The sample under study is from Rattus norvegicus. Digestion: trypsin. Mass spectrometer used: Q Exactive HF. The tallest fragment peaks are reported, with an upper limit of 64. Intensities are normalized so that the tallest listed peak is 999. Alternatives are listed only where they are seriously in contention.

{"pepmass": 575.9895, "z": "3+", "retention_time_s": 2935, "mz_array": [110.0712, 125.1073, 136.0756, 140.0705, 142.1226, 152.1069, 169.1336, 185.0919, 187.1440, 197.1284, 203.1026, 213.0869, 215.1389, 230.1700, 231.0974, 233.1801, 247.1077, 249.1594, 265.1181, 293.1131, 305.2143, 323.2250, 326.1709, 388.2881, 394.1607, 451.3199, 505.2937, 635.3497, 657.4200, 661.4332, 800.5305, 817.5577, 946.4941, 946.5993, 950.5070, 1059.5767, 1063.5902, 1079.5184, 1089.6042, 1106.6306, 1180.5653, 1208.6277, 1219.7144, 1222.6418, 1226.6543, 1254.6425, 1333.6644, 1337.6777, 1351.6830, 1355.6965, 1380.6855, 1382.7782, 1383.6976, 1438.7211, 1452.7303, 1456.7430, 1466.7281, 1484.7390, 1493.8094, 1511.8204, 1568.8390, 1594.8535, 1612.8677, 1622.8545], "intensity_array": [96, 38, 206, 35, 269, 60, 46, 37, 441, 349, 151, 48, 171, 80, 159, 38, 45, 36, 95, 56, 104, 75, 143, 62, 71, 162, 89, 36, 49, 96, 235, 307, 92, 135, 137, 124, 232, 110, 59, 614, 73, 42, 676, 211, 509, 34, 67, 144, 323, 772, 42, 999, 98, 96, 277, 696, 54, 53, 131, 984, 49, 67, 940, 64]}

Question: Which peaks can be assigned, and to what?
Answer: y1 451.3199, y4 817.5577, y5 946.5993, y6 1106.6306, y7 1219.7144, y8 1382.7782, y9 1511.8204, y10 1612.8677, b2 215.1389, y4-NH3 800.5305, y6-NH3 1089.6042, y9-H2O 1493.8094, y10-H2O 1594.8535, b2-H2O 197.1284, b3-H2O 326.1709, a2 187.1440, internal TE-CO 203.1026, internal TE-H2O 213.0869, internal TE 231.0974, internal EY-CO 265.1181, internal EY 293.1131, internal TEY 394.1607, imm Y 136.0756, tag ion 305.2143

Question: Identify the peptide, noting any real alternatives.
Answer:
1) ITEYLC(+57.02)EPLRK(+304.21) | almost certain, 99%

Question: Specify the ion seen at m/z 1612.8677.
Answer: It is y10 at m/z 1612.8677: the last 10 residues (TEYLCEPLRK), charge 1+.

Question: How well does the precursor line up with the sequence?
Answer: Calculated m/z: 575.9891; error: +0.6 ppm.

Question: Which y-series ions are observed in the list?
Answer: y1, y4, y5, y6, y7, y8, y9 and y10.

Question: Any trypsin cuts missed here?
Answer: Yes, 1: after R10.